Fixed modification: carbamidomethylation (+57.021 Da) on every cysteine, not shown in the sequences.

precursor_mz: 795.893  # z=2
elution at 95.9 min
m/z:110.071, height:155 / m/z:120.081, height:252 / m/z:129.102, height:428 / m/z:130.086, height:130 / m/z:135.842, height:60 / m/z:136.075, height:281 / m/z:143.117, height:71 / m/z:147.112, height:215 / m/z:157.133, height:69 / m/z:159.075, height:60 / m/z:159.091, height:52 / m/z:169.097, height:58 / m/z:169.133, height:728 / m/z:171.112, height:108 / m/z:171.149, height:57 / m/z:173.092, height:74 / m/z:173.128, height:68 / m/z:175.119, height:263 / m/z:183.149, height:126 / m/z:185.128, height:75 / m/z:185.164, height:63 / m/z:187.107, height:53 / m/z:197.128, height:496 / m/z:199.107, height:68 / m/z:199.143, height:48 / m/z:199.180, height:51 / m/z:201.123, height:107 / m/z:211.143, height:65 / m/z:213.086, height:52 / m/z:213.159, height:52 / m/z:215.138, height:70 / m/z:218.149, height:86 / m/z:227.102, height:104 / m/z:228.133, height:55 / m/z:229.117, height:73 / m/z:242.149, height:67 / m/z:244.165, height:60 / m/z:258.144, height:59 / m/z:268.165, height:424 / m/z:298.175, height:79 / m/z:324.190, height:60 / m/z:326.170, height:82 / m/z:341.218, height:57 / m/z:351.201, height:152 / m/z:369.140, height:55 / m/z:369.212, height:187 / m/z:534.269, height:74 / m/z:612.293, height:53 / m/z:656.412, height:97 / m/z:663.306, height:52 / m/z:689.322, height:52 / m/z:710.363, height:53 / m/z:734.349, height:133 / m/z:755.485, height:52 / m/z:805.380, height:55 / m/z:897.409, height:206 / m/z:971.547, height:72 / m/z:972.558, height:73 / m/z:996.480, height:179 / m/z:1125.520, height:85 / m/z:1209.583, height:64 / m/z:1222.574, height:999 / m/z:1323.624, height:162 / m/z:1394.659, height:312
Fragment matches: 175.119 = y1; 534.269 = y4; 663.306 = y5; 734.349 = y6; 897.409 = y7; 996.480 = y8; 1125.520 = y9; 1222.574 = y10; 1323.624 = y11; 1394.659 = y12; 197.128 = b2; 268.165 = b3; 369.212 = b4; 689.322 = y12-NH3^2; 351.201 = b4-H2O; 169.133 = a2; 341.218 = a4; 143.117 = int. VA-CO; 171.112 = int. VA; 173.092 = int. AT; 199.107 = int. TP; 201.123 = int. EV-CO; 227.102 = int. PE; 229.117 = int. EV; 326.170 = int. PEV; 136.075 = immonium Y
Top hit: PVATPEVYAQ(+0.98)MIDR
Reliability: 0.70
Other possibilities: PVATPEVYAQ(+0.98)MLDR [0.25]
These differ only by I and L, which have the same mass.

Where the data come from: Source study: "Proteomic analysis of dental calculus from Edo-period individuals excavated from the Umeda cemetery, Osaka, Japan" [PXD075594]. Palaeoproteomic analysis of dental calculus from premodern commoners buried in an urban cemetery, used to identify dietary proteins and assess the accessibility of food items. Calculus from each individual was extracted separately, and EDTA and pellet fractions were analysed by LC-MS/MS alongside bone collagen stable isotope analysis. Calculus (<10 mg) decalcified with EDTA (Tryps-IN protocol); EDTA supernatant and washed pellet fractions digested with trypsin and Lys-C, C18 StageTip cleanup; LC-MS/MS on Orbitrap Q Exactive Plus. Experimental condition: organism: Homo sapiens; material: dental calculus (archaeological). Enzyme: trypsin. MS2 spectra: HCD, acquired on Q Exactive Plus.